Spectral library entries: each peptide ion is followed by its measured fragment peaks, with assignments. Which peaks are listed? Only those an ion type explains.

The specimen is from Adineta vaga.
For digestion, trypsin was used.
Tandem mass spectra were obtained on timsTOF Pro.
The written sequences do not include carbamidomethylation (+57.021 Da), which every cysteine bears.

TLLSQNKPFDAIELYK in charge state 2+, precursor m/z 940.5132
310.176	653	y2
423.259	451	y3
525.302	235	b5-H2O
543.313	399	b5
544.273	210	int. PFDAI
552.306	503	y4
608.324	404	b11²⁺
657.357	287	b6
665.379	611	y5
673.316	385	int. PFDAIE
729.383	321	b13²⁺
736.423	868	y6
776.904	934	y13²⁺
785.448	225	b7
785.930	274	b14²⁺
824.931	201	y14-NH3²⁺
833.450	999	y14²⁺
889.989	196	y15²⁺
932.003	889	parent-NH3²⁺
1095.573	840	y9
Confidence: 0.99

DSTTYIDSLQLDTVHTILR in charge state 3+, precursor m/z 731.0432
311.199	297	y5-H2O²⁺
387.155	706	b4-H2O
534.321	289	y9²⁺
550.219	586	b5-H2O
639.390	545	y5
698.406	267	y12²⁺
698.902	272	y12²⁺ isotope
755.917	569	y13²⁺
756.417	999	y13²⁺ isotope
812.462	856	y14²⁺
839.507	272	y7
893.991	760	y15²⁺
944.508	428	y16²⁺
954.533	394	y8
Confidence: 0.99

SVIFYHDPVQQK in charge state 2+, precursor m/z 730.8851
258.148	65	y2-NH3
275.171	98	y2
300.193	317	b3
385.220	128	y3-H2O
386.205	151	y3-NH3
403.231	231	y3
416.159	93	int. YHD
419.264	77	a4
426.224	130	y7²⁺
447.264	234	b4
448.199	77	int. FYH
507.755	87	y8²⁺
563.225	182	int. FYHD
581.289	505	y9²⁺
582.326	168	y5-NH3
599.352	999	y5
610.323	117	b5
629.317	70	y10-NH3²⁺
637.832	498	y10²⁺
638.334	529	y10²⁺ isotope
687.369	86	y11²⁺
697.359	64	y6-NH3
714.379	502	y6
719.388	125	a6
722.372	125	parent-NH3²⁺
722.867	148	parent-NH3²⁺ isotope
747.384	207	b6
851.437	663	y7
862.408	558	b7
1014.500	444	y8
1058.530	231	b9
1161.566	351	y9
1186.590	179	b10
1274.649	84	y10
Confidence: 0.99

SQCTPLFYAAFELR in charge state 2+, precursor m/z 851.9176
216.096	77	b2
376.130	290	b3
417.251	270	y3
459.172	96	b4-H2O
477.179	438	b4
564.317	131	y4
613.831	299	y10²⁺
614.336	326	y10²⁺ isotope
635.351	289	y5
664.354	198	y11²⁺
669.304	141	b6-H2O
687.316	127	b6
706.388	548	y6
843.411	125	parent-NH3²⁺
869.453	499	y7
1016.523	293	y8
1017.524	294	y8 isotope
1226.651	999	y10
1327.705	193	y11
1487.733	143	y12
Confidence: 0.99

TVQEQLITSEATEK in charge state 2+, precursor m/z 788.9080
329.183	182	b3
377.203	136	y3
386.169	163	int. QEQ
458.226	125	b4
499.253	91	int. QEQL
577.287	169	y5
586.285	251	b5
664.318	360	y6
679.845	574	y12-H2O²⁺
681.360	161	b6-H2O
688.851	410	y12²⁺
699.369	256	b6
765.365	999	y7
780.390	113	parent-NH3²⁺
812.451	123	b7
878.447	751	y8
991.533	366	y9
1119.592	240	y10
1248.632	201	y11
1376.699	97	y12
Confidence: 0.99